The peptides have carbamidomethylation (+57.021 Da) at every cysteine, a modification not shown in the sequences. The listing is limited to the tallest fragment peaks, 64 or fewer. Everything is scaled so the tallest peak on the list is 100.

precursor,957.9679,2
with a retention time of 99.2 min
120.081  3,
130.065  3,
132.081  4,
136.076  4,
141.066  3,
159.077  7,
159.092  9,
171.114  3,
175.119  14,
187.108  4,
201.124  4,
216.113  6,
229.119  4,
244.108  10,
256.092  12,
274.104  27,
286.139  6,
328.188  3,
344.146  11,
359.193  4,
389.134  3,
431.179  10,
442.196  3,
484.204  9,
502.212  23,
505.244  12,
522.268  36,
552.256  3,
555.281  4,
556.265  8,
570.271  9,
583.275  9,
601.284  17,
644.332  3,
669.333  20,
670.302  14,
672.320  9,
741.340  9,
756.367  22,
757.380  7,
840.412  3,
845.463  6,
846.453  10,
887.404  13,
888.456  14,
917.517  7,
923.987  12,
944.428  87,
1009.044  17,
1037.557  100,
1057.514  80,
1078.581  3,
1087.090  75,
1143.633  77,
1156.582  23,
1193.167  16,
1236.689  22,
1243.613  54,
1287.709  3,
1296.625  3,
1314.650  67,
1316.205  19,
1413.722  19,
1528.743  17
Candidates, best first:
1. ASDLDVASVLGMSFPSYR	very strong, 99%
Modifications: none; Molecular formula: C84H131N21O28S; Matched intensity: 58%; Backbone bonds with an ion: 14 of 17; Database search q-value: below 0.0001; Stretches of unproven order: A1-S2, P15-Y17
Fragment annotation:
y8: 944.428
y9: 1057.514
y12: 1314.650
y11: 1243.613
y4: 522.268
b3: 274.104
b5: 502.212
y10: 1156.582
y6: 756.367
y5: 669.333
y13: 1413.722
y14: 1528.743
b6: 601.284
y1: 175.119
y7: 887.404
y4-NH3: 505.244
b3-H2O: 256.092
internal DLD: 344.146
internal SDLD: 431.179
b5-H2O: 484.204
b6-H2O: 583.275
b8-H2O: 741.340
b7: 672.320
b2: 159.077
internal DVA: 286.139
immonium Y: 136.076
internal SV: 187.108
internal DL-CO: 201.124
internal DL: 229.119
b2-H2O: 141.066
b9-H2O: 840.412
immonium F: 120.081
internal LDV: 328.188
internal VA: 171.114

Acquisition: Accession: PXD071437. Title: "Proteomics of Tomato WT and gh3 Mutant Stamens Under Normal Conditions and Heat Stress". Taxonomy: Solanum lycopersicum. Sample conditions: strain: Micro-Tom; material: stamens from 10 mm floral buds. Enzyme: trypsin. The mass spectrometer used for acquisition was Q Exactive.